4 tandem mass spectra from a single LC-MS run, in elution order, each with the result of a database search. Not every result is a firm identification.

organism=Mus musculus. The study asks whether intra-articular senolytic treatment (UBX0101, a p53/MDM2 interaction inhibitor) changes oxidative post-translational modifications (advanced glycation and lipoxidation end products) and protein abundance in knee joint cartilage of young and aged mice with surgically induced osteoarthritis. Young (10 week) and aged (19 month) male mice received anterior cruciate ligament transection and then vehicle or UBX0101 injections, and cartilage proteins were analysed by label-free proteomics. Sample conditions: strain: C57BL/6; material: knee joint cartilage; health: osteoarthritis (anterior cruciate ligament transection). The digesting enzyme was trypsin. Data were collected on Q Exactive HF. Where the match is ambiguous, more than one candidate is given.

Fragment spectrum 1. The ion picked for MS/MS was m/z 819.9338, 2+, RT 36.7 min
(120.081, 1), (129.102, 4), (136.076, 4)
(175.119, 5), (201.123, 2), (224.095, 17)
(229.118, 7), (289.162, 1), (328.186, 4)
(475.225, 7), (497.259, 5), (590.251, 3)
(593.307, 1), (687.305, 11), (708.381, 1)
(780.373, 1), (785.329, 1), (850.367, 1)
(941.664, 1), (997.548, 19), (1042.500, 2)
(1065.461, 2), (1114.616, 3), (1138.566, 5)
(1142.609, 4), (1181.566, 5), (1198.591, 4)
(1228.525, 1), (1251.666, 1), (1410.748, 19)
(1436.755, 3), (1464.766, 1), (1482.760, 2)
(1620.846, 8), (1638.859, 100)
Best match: VEVLPVSLPGEHGQR, carrying a sodium ion in place of a proton (+21.982 Da) at an undetermined site (confidence 0.40)
Interpreted peaks: 175.12 = y1 | 201.12 = a2 | 229.12 = b2 | 328.19 = b3 | 497.26 = y4 | 785.33 = y7-17 | 1114.62 = a11 | 1142.61 = b11 | 1181.57 = y11-17 | 1198.59 = y11 | 1410.75 = y13 | 1638.86 = p

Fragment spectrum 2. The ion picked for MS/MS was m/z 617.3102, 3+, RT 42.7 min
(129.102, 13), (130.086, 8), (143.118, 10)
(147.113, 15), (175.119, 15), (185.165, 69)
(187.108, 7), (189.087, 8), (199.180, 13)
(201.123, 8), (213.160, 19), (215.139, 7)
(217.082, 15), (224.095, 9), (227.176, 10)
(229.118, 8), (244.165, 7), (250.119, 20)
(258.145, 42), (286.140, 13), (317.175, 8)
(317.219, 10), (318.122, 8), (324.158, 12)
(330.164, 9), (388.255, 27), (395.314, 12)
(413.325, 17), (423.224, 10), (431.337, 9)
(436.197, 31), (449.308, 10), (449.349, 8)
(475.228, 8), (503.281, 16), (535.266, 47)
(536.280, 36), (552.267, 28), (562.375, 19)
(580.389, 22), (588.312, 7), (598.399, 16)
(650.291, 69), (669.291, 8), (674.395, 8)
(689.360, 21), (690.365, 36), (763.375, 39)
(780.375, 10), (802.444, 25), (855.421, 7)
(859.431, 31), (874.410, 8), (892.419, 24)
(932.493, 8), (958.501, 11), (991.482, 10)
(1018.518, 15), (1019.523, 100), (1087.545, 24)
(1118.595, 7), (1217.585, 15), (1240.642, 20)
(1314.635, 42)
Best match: [Carbamidomethyl]-DILHPPEVELDVTC[Carbamidomethyl]R (confidence 0.55); DILH[Carbamidomethyl]PPEVELDVTC[Carbamidomethyl]R (confidence 0.15)
Same sequence; the site is what is uncertain.
Interpreted peaks (best match): 175.12 = y1 | 258.15 = a2 | 286.14 = b2 | 317.18 = b5^2 | 318.12 = y2-17 | 324.16 = int PPE | 423.22 = int PPEV | 436.20 = y3 | 535.27 = y4 | 536.28 = b4 | 552.27 = int PPEVE | 650.29 = y5 | 763.38 = y6 | 859.43 = b7 | 874.41 = y7-18 | 892.42 = y7 | 958.50 = b8 | 991.48 = y8 | 1087.55 = b9 | 1217.59 = y10 | 1314.64 = y11

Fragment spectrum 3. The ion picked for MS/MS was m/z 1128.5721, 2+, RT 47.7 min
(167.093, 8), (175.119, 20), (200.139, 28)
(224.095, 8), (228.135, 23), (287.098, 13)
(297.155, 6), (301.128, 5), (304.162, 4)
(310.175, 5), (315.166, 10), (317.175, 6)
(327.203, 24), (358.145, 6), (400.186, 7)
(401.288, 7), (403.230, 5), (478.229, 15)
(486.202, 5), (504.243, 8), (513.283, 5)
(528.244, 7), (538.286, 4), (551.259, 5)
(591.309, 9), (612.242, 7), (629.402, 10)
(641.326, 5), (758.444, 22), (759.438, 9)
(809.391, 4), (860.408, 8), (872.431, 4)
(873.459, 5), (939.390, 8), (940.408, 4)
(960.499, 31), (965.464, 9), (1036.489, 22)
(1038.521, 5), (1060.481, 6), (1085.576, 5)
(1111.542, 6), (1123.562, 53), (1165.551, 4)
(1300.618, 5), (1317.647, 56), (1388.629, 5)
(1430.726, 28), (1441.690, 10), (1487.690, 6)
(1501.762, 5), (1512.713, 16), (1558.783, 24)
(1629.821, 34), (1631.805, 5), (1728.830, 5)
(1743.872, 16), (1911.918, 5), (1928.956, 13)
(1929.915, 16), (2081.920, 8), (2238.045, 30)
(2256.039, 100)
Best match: NLVWNAGALH[Carbamidomethyl]YSDEVEIIR (confidence 0.90)
Interpreted peaks: 175.12 = y1 | 200.14 = a2 | 228.14 = b2 | 301.13 = int WN | 310.18 = b3-17 | 327.20 = b3 | 401.29 = y3 | 513.28 = b4 | 629.40 = y5 | 758.44 = y6 | 809.39 = b8-17 | 872.43 = y15^2 | 873.46 = y7 | 960.50 = y8 | 965.46 = y16^2 | 1123.56 = y9 | 1300.62 = y10-17 | 1317.65 = y10 | 1430.73 = y11 | 1501.76 = y12 | 1558.78 = y13 | 1629.82 = y14 | 1743.87 = y15 | 1911.92 = y16-18

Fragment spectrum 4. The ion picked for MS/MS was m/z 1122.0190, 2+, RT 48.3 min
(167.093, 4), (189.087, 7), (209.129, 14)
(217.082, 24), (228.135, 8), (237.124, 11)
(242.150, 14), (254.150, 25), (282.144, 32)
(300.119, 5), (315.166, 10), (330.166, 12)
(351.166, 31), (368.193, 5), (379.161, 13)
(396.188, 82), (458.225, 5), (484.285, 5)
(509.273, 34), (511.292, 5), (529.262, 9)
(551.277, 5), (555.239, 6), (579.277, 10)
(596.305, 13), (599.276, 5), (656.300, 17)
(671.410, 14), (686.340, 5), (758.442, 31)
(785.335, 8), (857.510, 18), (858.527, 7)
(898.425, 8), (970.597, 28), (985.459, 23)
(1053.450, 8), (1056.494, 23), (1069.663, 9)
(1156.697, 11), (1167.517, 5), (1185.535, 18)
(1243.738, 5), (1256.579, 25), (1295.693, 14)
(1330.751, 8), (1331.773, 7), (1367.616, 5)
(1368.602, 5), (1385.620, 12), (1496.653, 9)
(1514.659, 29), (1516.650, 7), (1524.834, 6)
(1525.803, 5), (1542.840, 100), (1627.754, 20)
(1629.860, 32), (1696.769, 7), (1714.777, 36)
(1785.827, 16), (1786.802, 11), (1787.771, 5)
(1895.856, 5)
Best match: SELQASLEEAEASLEH[Carbamidomethyl]EEGK (confidence 0.65); SELQASLEEAEASLEHE[Carbamidomethyl]EGK (confidence 0.05)
Same sequence; the site is what is uncertain.
Interpreted peaks (best match): 189.09 = a2 | 217.08 = b2 | 315.17 = y3-18 | 330.17 = b3 | 458.23 = b4 | 529.26 = b5 | 656.30 = y5 | 785.34 = y6 | 898.43 = y7 | 985.46 = y8 | 1056.49 = y9 | 1167.52 = y10-18 | 1185.54 = y10 | 1256.58 = y11 | 1367.62 = y12-18 | 1368.60 = y12-17 | 1385.62 = y12 | 1496.65 = y13-18 | 1514.66 = y13 | 1627.75 = y14 | 1696.77 = y15-18 | 1714.78 = y15 | 1785.83 = y16 | 1895.86 = y17-18